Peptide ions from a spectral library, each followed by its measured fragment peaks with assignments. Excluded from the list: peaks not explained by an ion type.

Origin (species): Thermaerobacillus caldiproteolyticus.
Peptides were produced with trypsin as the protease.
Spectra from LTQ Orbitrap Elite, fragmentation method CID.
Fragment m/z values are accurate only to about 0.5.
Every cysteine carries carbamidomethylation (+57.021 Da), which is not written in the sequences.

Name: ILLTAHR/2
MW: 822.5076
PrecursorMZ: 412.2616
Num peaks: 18
175.24 5 y1
199.12 41 a2
227.06 39 b2
295.23 3 y2-NH3
299.16 23 y5++
312.13 8 y2
340.21 8 b3
355.80 19 y6++
383.19 17 y3
384.23 5 y3 isotope
403.26 31 p-H2O++
441.22 2 b4
484.26 34 y4
485.28 8 y4 isotope
579.39 3 y5-H2O
597.33 100 y5
598.32 29 y5 isotope
649.46 2 b6
Confidence: almost certain

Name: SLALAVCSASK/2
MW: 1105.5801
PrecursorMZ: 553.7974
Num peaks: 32
173.11 15 a2
201.24 14 b2
216.23 3 y2-H2O
234.12 13 y2
254.12 3 b3-H2O
272.15 42 b3
305.33 5 y3
367.23 11 b4-H2O
368.31 3 b4-H2O isotope
385.42 29 b4
386.41 2 b4 isotope
392.35 22 y4
393.37 5 y4 isotope
438.24 31 b5-H2O
439.38 5 b5-H2O isotope
453.83 13 y9++
456.30 37 b5
457.36 4 b5 isotope
535.31 13 y5-NH3
544.81 9 p-H2O++
651.33 78 y6
652.33 23 y6 isotope
715.54 10 b7
716.66 4 b7 isotope
722.38 100 y7
723.40 27 y7 isotope
835.47 41 y8
836.62 11 y8 isotope
873.47 17 b9
874.61 5 b9 isotope
906.52 55 y9
907.65 19 y9 isotope
Confidence: almost certain

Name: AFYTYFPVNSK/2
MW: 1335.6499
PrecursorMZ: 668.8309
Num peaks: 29
219.07 3 b2
234.26 2 y2
348.23 4 y3
382.12 9 b3
430.29 3 y4-NH3
447.29 6 y4
465.24 9 b4-H2O
483.26 12 b4
544.31 54 y5
545.26 9 y5 isotope
559.90 26 y9++
628.35 35 b5-H2O
629.31 7 b5-H2O isotope
646.32 35 b5
647.28 4 b5 isotope
659.89 60 p-H2O++
673.38 2 y6-H2O
691.43 100 y6
692.50 10 y6 isotope
775.35 14 b6-H2O
776.48 3 b6-H2O isotope
793.41 29 b6
794.38 7 b6 isotope
854.47 35 y7
855.67 7 y7 isotope
955.54 29 y8
956.58 6 y8 isotope
989.50 4 b8
1118.60 19 y9
Confidence: almost certain

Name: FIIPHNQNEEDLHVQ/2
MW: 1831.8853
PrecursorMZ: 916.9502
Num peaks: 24
383.10 4 y3
426.10 11 y7-H2O++ or b7++
492.19 31 y8++
496.23 11 y4
497.27 4 y4 isotope
556.22 9 y9++
591.32 17 b5-NH3
608.04 11 b5
611.17 3 y5
681.94 11 y11++
704.40 9 b6-H2O
705.37 16 b6-NH3
730.44 100 y12++
787.13 16 y13++
794.62 21 b13++
869.39 3 y7
1225.62 8 y10
1226.75 3 y10 isotope
1337.60 10 b11
1338.68 5 b11 isotope
1450.67 7 b12
1451.75 5 b12 isotope
1459.67 15 y12
1460.69 8 y12 isotope
Confidence: almost certain